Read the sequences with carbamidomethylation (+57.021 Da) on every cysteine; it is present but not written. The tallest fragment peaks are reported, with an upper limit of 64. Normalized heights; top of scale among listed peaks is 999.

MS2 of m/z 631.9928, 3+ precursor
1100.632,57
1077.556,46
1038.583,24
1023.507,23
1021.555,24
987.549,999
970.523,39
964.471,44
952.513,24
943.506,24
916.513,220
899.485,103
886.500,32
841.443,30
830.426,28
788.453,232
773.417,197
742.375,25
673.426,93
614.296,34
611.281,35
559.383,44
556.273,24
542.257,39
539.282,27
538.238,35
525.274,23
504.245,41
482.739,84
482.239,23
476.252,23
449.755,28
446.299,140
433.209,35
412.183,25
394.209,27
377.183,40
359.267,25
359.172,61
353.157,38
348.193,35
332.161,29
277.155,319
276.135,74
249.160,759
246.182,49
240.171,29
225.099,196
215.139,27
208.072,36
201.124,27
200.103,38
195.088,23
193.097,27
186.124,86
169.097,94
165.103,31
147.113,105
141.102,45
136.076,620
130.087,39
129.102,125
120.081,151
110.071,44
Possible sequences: no peptide assigned

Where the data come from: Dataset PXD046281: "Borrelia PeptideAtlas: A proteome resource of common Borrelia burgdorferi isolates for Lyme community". In terms of species, the sample is from Borreliella burgdorferi. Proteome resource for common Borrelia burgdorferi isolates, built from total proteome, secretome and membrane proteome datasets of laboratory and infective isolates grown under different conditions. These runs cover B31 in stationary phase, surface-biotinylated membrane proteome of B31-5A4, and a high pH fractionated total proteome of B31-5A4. Recorded for this sample: run type: fraction series; strain: B31-5A4; extract: total proteome, high pH reversed-phase fractionation; fraction: fraction 1.